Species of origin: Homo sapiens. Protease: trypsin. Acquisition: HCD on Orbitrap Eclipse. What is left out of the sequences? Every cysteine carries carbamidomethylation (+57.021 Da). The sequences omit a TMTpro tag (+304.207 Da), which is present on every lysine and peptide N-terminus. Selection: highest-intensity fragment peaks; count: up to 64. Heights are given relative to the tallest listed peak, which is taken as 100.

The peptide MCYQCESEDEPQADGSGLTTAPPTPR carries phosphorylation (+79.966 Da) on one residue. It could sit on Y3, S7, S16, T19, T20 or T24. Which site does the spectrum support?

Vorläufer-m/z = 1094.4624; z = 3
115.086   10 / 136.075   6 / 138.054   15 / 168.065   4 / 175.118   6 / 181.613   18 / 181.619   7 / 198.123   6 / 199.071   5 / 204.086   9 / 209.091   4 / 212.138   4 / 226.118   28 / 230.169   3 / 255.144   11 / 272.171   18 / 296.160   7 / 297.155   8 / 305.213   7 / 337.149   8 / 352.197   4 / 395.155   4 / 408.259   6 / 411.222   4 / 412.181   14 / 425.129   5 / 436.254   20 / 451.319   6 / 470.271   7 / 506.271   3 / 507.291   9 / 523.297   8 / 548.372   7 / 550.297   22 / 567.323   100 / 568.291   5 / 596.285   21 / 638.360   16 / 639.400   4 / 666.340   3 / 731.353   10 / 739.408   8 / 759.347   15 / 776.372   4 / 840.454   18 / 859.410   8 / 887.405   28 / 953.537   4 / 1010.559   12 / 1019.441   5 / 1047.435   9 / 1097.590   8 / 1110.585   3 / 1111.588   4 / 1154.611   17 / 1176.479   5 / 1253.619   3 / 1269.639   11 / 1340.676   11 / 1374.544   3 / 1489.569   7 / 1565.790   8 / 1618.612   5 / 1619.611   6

The answer is S7, corresponding to MCYQCES[Phospho]EDEPQADGSGLTTAPPTPR. ion(s): b3 at 759.347, b4 at 887.405 and b5 at 1047.435 | fits: S7 | does not fit: Y3. The fragment evidence, y12 at 1154.611, y13 at 1269.639 and y14 at 1340.676, agrees with S7 but not with S16. y8 at 840.454, y10 at 1010.559 and y12 at 1154.611 can be matched with the modification on S7, but not with it on T19.

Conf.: 99%
Peaks accounted for: y5 = 567.323 | b4 = 887.405 | internal PQ = 226.118 | y5-NH3 = 550.297 | b2 = 596.285 | b1 = 436.254 | y8 = 840.454 | y2 = 272.171 | y12 = 1154.611 | y6 = 638.360 | b3 = 759.347 | internal PQAD = 412.181 | y10 = 1010.559 | y13 = 1269.639 | y14 = 1340.676 | y2-NH3 = 255.144 | a3 = 731.353 | b5 = 1047.435 | a4 = 859.410 | y16 = 1565.790 | internal PQA = 297.155 | y7 = 739.408 | y11 = 1097.590 | internal PPT = 296.160 | cleaved tag = 305.213 | y4 = 470.271 | b9-H3PO4 = 1489.569 | a1 = 408.259 | b10-H3PO4 isotope = 1619.611 | imm Y = 136.075 | y1 = 175.118 | internal PQ-CO = 198.123 | a2 = 568.291 | b10-H3PO4 = 1618.612 | a5 = 1019.441 | b6 = 1176.479 | y9 = 953.537 | b8-H3PO4 = 1374.544